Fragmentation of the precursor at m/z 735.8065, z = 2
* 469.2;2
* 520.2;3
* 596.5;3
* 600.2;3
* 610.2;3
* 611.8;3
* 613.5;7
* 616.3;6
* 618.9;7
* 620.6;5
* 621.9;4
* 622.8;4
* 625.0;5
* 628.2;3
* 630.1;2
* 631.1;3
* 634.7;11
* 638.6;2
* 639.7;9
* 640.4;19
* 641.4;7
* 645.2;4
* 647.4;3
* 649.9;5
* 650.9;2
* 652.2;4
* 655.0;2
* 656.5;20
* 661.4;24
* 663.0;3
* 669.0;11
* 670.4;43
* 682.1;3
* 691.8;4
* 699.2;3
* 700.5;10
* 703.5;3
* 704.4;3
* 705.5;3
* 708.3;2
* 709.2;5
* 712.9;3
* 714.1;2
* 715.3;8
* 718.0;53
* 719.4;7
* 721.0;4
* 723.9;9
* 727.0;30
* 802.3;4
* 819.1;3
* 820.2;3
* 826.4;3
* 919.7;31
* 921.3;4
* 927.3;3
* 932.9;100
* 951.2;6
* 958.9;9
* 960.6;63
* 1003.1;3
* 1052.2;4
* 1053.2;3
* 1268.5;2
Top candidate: GDVFTC(+45.99)SVM(+15.99)HEAL (prob. 0.99)
Monoisotopic mass: 1469.5989 Da | Matched intensity: 25% | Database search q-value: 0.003 | Observed mass: 1469.598 Da | Order not fixed by the main ion series: G1-F4, H10-E11
Peak labels: 469.2 y(4); 616.3 y(5); 715.3 y(6); 802.3 y(7); 951.2 y(8); 1052.2 y(9); 520.2 b(5); 669.0 b(6); 1268.5 b(11); 634.7 b(11)^2; 670.4 b(12)^2; 661.4 b(12)-H2O^2; 727.0 parent-H2O^2

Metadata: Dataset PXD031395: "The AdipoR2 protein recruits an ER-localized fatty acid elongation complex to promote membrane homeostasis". Species in the dataset: Caenorhabditis elegans and Homo sapiens. Conditions of this sample: material: whole worms; extract: anti-HA immunoprecipitate; method: Orbitrap Fusion, CID ion trap. Digestion was done with trypsin. Fragmentation | CID. MS2 resolution: low (0.5 m/z tolerance).